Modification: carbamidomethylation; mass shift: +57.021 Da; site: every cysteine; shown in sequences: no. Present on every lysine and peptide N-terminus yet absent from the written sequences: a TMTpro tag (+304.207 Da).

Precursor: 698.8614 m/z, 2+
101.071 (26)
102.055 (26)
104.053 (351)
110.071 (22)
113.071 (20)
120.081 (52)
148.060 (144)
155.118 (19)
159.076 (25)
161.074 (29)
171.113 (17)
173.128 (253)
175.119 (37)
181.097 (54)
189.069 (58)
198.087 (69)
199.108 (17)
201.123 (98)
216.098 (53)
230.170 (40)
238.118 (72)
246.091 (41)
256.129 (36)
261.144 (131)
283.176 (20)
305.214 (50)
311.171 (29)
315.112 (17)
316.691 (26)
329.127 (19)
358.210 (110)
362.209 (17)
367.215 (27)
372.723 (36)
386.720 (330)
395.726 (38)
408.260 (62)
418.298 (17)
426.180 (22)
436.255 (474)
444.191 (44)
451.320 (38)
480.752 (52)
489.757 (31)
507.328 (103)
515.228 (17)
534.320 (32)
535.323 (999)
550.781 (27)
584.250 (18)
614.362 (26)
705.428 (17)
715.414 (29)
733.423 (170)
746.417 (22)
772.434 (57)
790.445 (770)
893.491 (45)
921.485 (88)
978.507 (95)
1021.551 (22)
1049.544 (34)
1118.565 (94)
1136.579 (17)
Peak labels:
y1 148.060
y2 261.144
b1 436.255
b2 535.323
b4 733.423
b5 790.445
b6 921.485
b7 978.507
b8 1049.544
b9 1136.579
b3-18 614.362
b4-18 715.414
b5-18 772.434
b9-18 1118.565
a1 408.260
a2 507.328
a4 705.428
a6 893.491
a8 1021.551
internal TG 159.076
internal GM-28 161.074
internal PT-28 171.113
internal SL-28 173.128
internal PT-18 181.097
internal GM 189.069
internal GAS-18 198.087
internal PT 199.108
internal SL 201.123
internal GAS 216.098
internal PTG-18 238.118
internal GMG 246.091
internal PTG 256.129
internal PTGMG 444.191
internal PTGMGA 515.228
imm(E) 102.055
imm(M) 104.053
intact tag 305.214
Best candidate: MVPTGMGASLE
Conf.: 99%
Lower-ranked matches: none close
Mods: only the fixed ones; Molecular formula: C53[13C]7H102N12[15N]2O19S2; Monoisotopic mass: 1395.7063 Da; Bond coverage: 9 of 10; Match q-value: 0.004; Protein match: Heterogeneous nuclear ribonucleoprotein M (Hnrnpm, Q9D0E1); Protein positions: 531-541; Observed mass: 1395.708 Da

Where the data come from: Species sampled: Mus musculus. SDS lysis, PAC/SP3 Lys-C/trypsin digestion, TMTpro 16-plex labelling and pooling, Ti-IMAC phosphoenrichment, high-pH fractionation (46 proteome or 12 phospho fractions), Evosep One 60 SPD, Orbitrap Exploris 480 positive Top10 DDA with HCD. Recorded for this sample: material: hematopoietic progenitor cells; extract: total proteome; mixed genotypes: Csnk1a1 wild type, heterozygous floxed, haploinsufficient, E98V mutant; fraction: 28. Digestion was done with trypsin. Run on Orbitrap Exploris 480, fragmented with HCD.